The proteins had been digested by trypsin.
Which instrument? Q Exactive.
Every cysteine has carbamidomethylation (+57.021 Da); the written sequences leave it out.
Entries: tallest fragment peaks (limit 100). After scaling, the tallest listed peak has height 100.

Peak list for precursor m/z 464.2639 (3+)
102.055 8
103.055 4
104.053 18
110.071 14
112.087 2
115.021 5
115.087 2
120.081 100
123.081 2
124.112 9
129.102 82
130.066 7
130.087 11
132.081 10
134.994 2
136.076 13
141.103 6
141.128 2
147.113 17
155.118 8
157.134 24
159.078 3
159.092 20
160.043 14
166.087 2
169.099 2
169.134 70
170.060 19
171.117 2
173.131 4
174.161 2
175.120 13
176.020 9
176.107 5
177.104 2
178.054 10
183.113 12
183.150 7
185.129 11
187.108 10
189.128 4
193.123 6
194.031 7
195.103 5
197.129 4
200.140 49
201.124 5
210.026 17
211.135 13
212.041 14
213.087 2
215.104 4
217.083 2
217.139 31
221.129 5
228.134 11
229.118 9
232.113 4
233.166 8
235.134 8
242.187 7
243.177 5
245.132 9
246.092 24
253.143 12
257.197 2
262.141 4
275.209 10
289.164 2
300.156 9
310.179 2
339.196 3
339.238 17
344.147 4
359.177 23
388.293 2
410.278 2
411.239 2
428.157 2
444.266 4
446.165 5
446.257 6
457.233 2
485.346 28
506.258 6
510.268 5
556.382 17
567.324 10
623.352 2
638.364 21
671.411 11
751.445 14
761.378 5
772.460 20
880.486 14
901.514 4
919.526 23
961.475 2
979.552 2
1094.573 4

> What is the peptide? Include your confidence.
{"LMNIFTDAPLKK": "99%"}

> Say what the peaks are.
104.053 [Imm-M]; 120.081 [Imm-F]; 129.102 [y1-H2O]; 130.087 [y1-NH3]; 147.113 [y1]; 217.139 [a2]; 243.177 [y4++]; 245.132 [b2]; 257.197 [y2-H2O]; 275.209 [y2]; 339.238 [internal-PLK]; 359.177 [b3]; 388.293 [y3]; 410.278 [internal-APLK]; 485.346 [y4]; 556.382 [y5]; 671.411 [y6]; 772.460 [y7]; 901.514 [y8-H2O]; 919.526 [y8]

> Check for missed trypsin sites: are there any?
Yes: after K11 (1 in all).

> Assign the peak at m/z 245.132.
Identity of m/z 245.132: b2 - the first 2 residues (LM), charge 1+.

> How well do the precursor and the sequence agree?
Error +0.6 ppm vs. calculated m/z 464.2636.